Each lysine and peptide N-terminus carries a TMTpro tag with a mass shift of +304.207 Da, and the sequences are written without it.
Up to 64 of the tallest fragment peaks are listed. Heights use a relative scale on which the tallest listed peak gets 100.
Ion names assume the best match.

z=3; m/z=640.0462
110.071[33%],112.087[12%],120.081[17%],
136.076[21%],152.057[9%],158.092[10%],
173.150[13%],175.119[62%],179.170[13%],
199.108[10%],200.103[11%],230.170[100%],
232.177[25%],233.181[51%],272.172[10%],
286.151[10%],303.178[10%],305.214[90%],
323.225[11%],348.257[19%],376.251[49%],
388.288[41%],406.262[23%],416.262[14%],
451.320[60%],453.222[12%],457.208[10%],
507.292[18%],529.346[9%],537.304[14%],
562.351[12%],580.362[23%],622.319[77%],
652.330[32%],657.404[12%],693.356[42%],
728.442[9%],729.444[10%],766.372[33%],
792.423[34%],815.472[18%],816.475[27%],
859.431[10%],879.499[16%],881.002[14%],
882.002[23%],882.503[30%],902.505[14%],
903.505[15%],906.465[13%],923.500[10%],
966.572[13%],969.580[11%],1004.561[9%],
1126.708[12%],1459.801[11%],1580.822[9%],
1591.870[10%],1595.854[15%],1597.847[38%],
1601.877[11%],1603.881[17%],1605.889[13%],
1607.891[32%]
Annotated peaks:
451.32: y1 +K
580.36: y2 +E
1126.71: y4 +NK
376.25: b1 +A
507.29: b2 +M
622.32: b3 +D
693.36: b4 +A
792.42: b5 +V
906.47: b6 +N
562.35: y2-H2O
348.26: a1
305.21: tag ion
Call: AMDAVNKEK
ID confidence: confident
Chemical formula: C65[13C]21H147N15[15N]6O24S
Theoretical neutral mass: 1917.1175 Da
Precursor mass error: -0.4 ppm
Matched intensity: 31%
Bonds covered: 8 of 8
Protein match: Transcriptional regulator ATRX (ATRX, P46100)
Location: 419-427
Taxon: Homo sapiens
Observed mass: 1917.117 Da
Residues whose order the peaks leave open: none

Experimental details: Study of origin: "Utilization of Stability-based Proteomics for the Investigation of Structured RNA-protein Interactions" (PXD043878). Organism(s): Homo sapiens. Conditions of this sample: strain: LNCaP; material: nuclear lysate. Enzyme: trypsin. Fragmentation was carried out by HCD, with Orbitrap Exploris 480 as the instrument.